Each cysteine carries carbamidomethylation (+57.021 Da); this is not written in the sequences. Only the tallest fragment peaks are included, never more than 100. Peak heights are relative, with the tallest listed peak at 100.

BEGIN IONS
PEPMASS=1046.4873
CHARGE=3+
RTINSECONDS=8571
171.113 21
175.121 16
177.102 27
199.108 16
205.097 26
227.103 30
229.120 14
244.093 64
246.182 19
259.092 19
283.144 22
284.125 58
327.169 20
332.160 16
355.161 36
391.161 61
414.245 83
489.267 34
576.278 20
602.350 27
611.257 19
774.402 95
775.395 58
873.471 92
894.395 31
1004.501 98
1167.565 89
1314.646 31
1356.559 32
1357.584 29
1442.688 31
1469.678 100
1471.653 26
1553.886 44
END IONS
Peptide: GFEEIINGEHDDLPEGAFYMVGDINEVK
Certainty: 0.90
Also possible: n/a
Modified residues: none
Formula: C139H205N33O48S
Monoisotopic mass: 3136.4335 Da
Error: +2.1 ppm
Bonds covered: 12 of 27
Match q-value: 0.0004
Protein: ATP synthase subunit beta (THAPS_41256, B5YP88)
Measured neutral mass: 3136.440 Da
Residues the ladder does not order: G1-F2, E3-D12, P14-E15, G16-A17, G22-D23, N25-E26, V27-K28
Peak assignments:
a2	177.102
internal-PE-CO	199.108
b2	205.097
internal-PE	227.103
internal-DL	229.120
internal-NE	244.093
y2	246.182
internal-EE	259.092
internal-PEG	284.125
internal-PEGA	355.161
y4	489.267
y5	602.350
y7	774.402
y8	873.471
y9	1004.501
y10	1167.565
y11	1314.646
b12	1356.559
y13	1442.688
b13	1469.678

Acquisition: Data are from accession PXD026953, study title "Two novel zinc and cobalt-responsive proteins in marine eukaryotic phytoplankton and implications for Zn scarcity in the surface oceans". Experimental condition: organism: Thalassiosira pseudonana; strain: CCMP1335; material: whole cells; treatment: cobalt added (no zinc); time: log phase; medium: EDTA-buffered trace metal seawater medium. The protease used was trypsin. The experiment used Q Exactive as its mass spectrometer.